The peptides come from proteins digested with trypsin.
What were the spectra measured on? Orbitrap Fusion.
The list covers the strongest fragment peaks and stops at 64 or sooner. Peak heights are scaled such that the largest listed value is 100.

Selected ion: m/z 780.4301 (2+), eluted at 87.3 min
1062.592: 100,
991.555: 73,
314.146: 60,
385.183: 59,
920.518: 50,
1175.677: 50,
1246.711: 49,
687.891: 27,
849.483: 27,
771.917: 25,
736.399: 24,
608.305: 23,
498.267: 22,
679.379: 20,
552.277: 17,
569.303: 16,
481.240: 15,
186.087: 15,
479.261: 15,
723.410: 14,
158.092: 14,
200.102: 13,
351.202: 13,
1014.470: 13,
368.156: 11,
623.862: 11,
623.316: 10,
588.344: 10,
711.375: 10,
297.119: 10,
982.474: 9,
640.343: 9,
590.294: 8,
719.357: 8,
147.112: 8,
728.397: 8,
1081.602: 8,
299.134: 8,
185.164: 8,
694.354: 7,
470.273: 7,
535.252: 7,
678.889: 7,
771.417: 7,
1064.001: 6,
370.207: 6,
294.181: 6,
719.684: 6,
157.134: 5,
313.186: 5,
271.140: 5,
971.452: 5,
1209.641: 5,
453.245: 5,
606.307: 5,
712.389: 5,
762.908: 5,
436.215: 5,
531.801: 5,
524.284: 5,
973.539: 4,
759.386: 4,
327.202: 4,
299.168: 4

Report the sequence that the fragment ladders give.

Converting the precursor at m/z 780.4301 (2+) to neutral mass gives 1558.846 Da.

The y ions, taken from the C-terminus, build up from water plus a proton (19.018):
y1 147.112: +128.094 = K
y2 294.181: +147.069 = F
y3 351.202: +57.021 = G
y4 479.261: +128.059 = Q
y5 608.305: +129.044 = E
y6 736.399: +128.094 = K
y7 849.483: +113.084 = L/I
y8 920.518: +71.035 = A
y9 991.555: +71.037 = A
y10 1062.592: +71.037 = A
y11 1175.677: +113.085 = L/I
y12 1246.711: +71.034 = A
Beyond the last y ion, up to the whole peptide (MH+): 313.14 = an unresolved gap

The b ions, taken from the N-terminus, build up from a proton (1.007):
b2 186.087: +185.080 = maybe A + N, or G + Q; order not shown
b3 314.146: +128.059 = Q
b4 385.183: +71.037 = A
b5 498.267: +113.084 = L/I
b6 569.303: +71.036 = A
b7 640.343: +71.040 = A
b8 711.375: +71.032 = A
b? 1081.602: +370.227 = an unresolved gap

Result: [gap 185.080]QALAAALKEQGFK, incomplete where a mass is shown. I and L are not distinguished.

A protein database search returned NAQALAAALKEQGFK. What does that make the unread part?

- NA: calculated 185.080, observed 185.080
Total: 1558.847 Da calculated, 1558.846 Da from the precursor.

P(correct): 0.99
Matched peaks:
y_1	147.112
a_2	158.092
b_2	186.087
int(AQ)	200.102
int(AQA)	271.140
y_2	294.181
b_3-NH3	297.119
int(QAL)	313.186
b_3	314.146
int(ALAA)	327.202
y_3	351.202
b_4-NH3	368.156
b_4	385.183
a_5	470.273
y_4	479.261
b_5-NH3	481.240
b_5	498.267
y_10++	531.801
b_6-NH3	552.277
b_6	569.303
y_11++	588.344
y_5-H2O	590.294
y_5	608.305
b_7-NH3	623.316
y_12++	623.862
b_7	640.343
y_13-H2O++	678.889
y_13-NH3++	679.379
y_13++	687.891
b_8-NH3	694.354
b_8	711.375
y_14++	723.410
y_6	736.399
prec-H2O++	771.417
prec-NH3++	771.917
y_7	849.483
y_8	920.518
y_9-H2O	973.539
y_9	991.555
y_10	1062.592
b_11	1081.602
y_11	1175.677
y_12	1246.711